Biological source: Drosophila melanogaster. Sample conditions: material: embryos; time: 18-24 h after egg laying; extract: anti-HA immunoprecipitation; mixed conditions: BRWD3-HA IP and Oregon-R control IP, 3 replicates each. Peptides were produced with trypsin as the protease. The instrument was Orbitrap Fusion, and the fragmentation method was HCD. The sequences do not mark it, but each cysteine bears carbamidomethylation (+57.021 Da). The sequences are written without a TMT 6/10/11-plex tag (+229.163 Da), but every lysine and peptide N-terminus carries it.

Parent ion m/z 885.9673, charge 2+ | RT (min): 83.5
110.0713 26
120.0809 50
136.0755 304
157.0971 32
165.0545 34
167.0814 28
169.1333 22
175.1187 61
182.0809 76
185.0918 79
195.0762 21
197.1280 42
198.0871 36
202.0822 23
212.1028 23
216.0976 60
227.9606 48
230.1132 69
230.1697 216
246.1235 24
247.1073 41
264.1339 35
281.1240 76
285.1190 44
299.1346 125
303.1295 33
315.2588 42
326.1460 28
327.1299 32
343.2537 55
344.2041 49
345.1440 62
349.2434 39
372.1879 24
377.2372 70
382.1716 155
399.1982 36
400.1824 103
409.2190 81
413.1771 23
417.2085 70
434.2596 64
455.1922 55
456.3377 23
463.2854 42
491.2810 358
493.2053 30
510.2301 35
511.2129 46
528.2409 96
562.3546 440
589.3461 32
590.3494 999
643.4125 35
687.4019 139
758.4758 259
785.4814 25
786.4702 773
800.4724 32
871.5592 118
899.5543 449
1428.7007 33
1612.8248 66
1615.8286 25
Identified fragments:
y1 +Y	182.0809
y2 +Y	345.1440
b1 +F	377.2372
b2 +G	434.2596
b3 +G	491.2810
b4 +V	590.3494
b5 +P	687.4019
b6 +V	786.4702
b7 +L	899.5543
y3-H2O	455.1922
a1	349.2434
a3	463.2854
a4	562.3546
a6	758.4758
a7	871.5592
int(GV)	157.0971
int(PS-H2O)	167.0814
int(VP-CO)	169.1333
int(PS)	185.0918
int(VP)	197.1280
int(NT-H2O)	198.0871
int(SN)	202.0822
int(TQ-H2O)	212.1028
int(NT)	216.0976
int(TQ)	230.1132
int(PSN-H2O)	281.1240
int(SNT-H2O)	285.1190
int(PSN)	299.1346
int(SNT)	303.1295
int(PSNT)	400.1824
int(PSNTQ)	528.2409
Imm-F	120.0809
Imm-Y	136.0755
tag ion	230.1697
Interpretation: FGGVPVLPSNTQYY
Chance of being right: 0.99
Competing matches: n/a
Formula: C81[13C]4H124N17[15N]O23
Taxon: Drosophila melanogaster
Residues the ladder does not order: P8-Q12